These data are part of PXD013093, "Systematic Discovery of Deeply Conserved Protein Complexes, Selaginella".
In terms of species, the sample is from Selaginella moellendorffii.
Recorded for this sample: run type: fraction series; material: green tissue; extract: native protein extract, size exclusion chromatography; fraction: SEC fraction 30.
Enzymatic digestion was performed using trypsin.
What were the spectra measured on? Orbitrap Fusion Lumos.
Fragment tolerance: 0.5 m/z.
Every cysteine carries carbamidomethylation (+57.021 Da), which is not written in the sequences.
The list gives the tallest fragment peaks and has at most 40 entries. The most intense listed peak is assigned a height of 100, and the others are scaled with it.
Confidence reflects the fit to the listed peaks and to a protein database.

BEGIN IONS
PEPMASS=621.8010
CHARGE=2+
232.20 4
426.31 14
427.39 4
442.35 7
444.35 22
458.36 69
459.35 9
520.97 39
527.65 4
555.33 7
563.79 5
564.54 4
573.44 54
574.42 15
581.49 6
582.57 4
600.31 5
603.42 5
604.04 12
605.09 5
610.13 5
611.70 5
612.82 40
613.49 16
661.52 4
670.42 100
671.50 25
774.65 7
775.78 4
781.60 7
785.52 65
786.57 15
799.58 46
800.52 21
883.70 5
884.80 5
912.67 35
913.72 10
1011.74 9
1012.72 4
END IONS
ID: SDKLEPDPEGR (0.99)
Monoisotopic mass: 1241.5888 Da; Share of listed intensity explained: 83%; Protein: Plant heme peroxidase family profile domain-containing protein (SELMODRAFT_126894, D8SX61); Protein's organism: Selaginella moellendorffii; Precursor neutral mass: 1241.587 Da
Peak identities: {"232.20": "y2", "458.36": "y4", "573.44": "y5", "670.42": "y6", "799.58": "y7", "912.67": "y8", "520.97": "y9^2", "444.35": "b4", "785.52": "b7", "1011.74": "b9", "781.60": "y7-H2O", "426.31": "b4-H2O", "612.82": "prec-H2O^2", "459.35": "y4 isotope", "574.42": "y5 isotope", "671.50": "y6 isotope", "786.57": "b7 isotope", "800.52": "y7 isotope", "913.72": "y8 isotope", "1012.72": "b9 isotope"}